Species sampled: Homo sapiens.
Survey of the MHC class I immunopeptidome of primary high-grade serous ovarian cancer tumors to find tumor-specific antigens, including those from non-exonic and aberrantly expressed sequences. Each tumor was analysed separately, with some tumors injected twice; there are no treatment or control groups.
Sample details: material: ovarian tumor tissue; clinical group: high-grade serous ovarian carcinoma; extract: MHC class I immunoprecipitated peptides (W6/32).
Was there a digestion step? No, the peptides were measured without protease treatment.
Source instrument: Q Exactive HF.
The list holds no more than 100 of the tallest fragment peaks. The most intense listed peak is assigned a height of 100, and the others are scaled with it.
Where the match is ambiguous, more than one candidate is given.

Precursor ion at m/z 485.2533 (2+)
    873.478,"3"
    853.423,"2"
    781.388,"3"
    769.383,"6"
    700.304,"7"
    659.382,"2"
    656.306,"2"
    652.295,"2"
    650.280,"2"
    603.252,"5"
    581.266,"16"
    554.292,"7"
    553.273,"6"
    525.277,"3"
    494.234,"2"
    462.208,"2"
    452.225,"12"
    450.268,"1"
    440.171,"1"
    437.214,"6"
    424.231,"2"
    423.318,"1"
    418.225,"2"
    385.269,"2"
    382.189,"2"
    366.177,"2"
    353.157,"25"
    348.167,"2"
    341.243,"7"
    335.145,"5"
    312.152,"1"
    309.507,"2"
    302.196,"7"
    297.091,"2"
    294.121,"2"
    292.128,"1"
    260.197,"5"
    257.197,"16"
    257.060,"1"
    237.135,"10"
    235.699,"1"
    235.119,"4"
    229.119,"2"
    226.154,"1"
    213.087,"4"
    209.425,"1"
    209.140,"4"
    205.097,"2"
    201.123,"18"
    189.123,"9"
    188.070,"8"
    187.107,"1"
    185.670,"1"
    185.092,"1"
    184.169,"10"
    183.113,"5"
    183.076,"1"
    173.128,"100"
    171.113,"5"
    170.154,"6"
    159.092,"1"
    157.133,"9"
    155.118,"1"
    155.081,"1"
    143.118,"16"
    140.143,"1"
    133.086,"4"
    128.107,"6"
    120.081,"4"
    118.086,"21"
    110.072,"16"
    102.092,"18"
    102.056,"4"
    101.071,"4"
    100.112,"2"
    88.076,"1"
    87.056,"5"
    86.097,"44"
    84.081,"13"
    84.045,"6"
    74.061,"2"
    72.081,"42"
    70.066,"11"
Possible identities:
#1 SLSQHVEAV (95%)
Formula: C41H68N12O15 | Calculated mass: 968.4927 Da | Share of listed intensity explained: 61% | Protein: Cerebellar degeneration-related protein 2-like (CDR2L, Q86X02) | Taxon: Homo sapiens | Neutral mass: 968.492 Da | Residues whose order the peaks leave open: S1-L2, S3-Q4, V6-E7
Annotated peaks: a2 at 173.128; L/I immonium at 86.097; V immonium at 72.081; internal SQH at 353.157; y1 at 118.086; b2 at 201.123; H immonium at 110.072; internal SQHV at 452.225; internal HV at 237.135; y2 at 189.123; y5 at 554.292; b5 at 553.273; y7 at 769.383; internal HVEA at 437.214; E-H2O immonium at 84.045; y2-H2O at 171.113; b2-H2O at 183.113; internal SQH-H2O at 335.145; E immonium at 102.056; internal HV-CO at 209.140; Q immonium at 101.071; a5 at 525.277; b7 at 781.388; internal HVE at 366.177; internal HVE-H2O at 348.167; internal QHVE at 494.234; b7-H2O 2+ at 382.189; internal VE at 229.119